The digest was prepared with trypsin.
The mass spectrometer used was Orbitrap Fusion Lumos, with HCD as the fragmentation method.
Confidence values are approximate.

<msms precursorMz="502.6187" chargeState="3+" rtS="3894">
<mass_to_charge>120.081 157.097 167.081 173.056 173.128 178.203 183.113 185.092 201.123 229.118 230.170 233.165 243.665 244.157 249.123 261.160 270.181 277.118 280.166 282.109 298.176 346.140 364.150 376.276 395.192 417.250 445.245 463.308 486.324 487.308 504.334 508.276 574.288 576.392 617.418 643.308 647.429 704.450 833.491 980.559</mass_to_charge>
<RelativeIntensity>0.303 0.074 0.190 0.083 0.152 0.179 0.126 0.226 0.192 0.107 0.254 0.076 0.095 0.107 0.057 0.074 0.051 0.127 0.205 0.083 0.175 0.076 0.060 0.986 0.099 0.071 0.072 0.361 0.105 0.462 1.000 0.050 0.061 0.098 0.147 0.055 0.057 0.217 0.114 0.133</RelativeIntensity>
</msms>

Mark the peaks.
y1 +K(+229.16) = 376.276, y2 +Q = 504.334, y3 +L = 617.418, y4 +S = 704.450, y5 +E = 833.491, y5 2+ = 417.250, y6 +F = 980.559, b2 +LD = 229.118, y2-H2O = 486.324, y2-NH3 = 487.308, y2-NH3 2+ = 244.157, b4-H2O = 395.192, b5-H2O = 508.276, a2 = 201.123, a3 = 298.176, PS-CO internal = 157.097, PS-H2O internal = 167.081, PS internal = 185.092, IF-CO internal = 233.165, FE-CO internal = 249.123, IF internal = 261.160, FE internal = 277.118, FES-H2O internal = 346.140, FES internal = 364.150, PSIF internal = 445.245, PSIFE internal = 574.288, immonium F = 120.081, intact tag = 230.170

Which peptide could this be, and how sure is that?
LDPSIFESLQK(+229.16)
P(correct): 0.99
Also possible: none close